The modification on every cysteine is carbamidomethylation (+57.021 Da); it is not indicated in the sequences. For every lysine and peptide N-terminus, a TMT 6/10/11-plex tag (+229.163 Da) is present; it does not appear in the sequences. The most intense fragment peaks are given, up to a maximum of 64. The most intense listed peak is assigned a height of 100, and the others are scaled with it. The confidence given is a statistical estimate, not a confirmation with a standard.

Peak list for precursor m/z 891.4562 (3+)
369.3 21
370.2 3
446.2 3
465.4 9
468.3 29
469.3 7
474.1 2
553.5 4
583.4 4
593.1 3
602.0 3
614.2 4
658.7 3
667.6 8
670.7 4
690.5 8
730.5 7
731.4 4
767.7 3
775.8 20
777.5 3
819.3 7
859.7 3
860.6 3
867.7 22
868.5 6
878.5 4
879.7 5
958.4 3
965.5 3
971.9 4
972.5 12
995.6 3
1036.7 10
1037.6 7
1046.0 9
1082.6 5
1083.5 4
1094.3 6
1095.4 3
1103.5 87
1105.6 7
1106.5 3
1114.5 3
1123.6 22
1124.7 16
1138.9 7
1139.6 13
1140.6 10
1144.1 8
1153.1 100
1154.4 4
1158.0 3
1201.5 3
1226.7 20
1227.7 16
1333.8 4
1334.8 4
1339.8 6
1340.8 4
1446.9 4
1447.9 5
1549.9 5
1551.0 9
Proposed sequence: ESPFSTSASPLLSGSQHFDVPPR [99%]
Error: +0.9 ppm; Intensity explained: 64%; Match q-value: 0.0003; Organism: Homo sapiens
Annotation:
| m/z | ion |
|---|---|
| 369.3 | y(3) |
| 370.2 | y(3) isotope |
| 446.2 | b(2) |
| 468.3 | y(4) |
| 469.3 | y(4) isotope |
| 583.4 | y(5) |
| 614.2 | y(11)^2 |
| 667.6 | b(11)^2 |
| 670.7 | y(12)^2 |
| 690.5 | b(4) |
| 730.5 | y(6) |
| 731.4 | y(6) isotope |
| 775.8 | y(14)^2 |
| 777.5 | b(5) |
| 867.7 | y(7) |
| 878.5 | b(6) |
| 965.5 | b(7) |
| 995.6 | y(8) |
| 1036.7 | b(8) |
| 1037.6 | b(8) isotope |
| 1046.0 | b(18)^2 |
| 1082.6 | y(9) |
| 1083.5 | y(9) isotope |
| 1103.5 | b(19)^2 |
| 1123.6 | b(9) |
| 1124.7 | b(9) isotope |
| 1139.6 | y(10) |
| 1140.6 | y(10) isotope |
| 1226.7 | y(11) |
| 1227.7 | y(11) isotope |
| 1333.8 | b(11) |
| 1334.8 | b(11) isotope |
| 1339.8 | y(12) |
| 1340.8 | y(12) isotope |
| 1446.9 | b(12) |
| 1549.9 | y(14) |

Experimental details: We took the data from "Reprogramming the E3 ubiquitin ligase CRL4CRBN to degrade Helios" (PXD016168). Taxon: Homo sapiens. Conditions of this sample: run type: fraction series; strain: Jurkat; material: cells; health: T-cell acute lymphoblastic leukemia cell line; time: 4 hours; tmt channels: vehicle (DMSO) x3, ALV1 1 µM, ALV2 1 µM; fraction: 13. Protease for the digest: trypsin. MS/MS on Orbitrap Fusion Lumos, fragmentation by CID. Expect fragment mass errors of up to 0.5 m/z.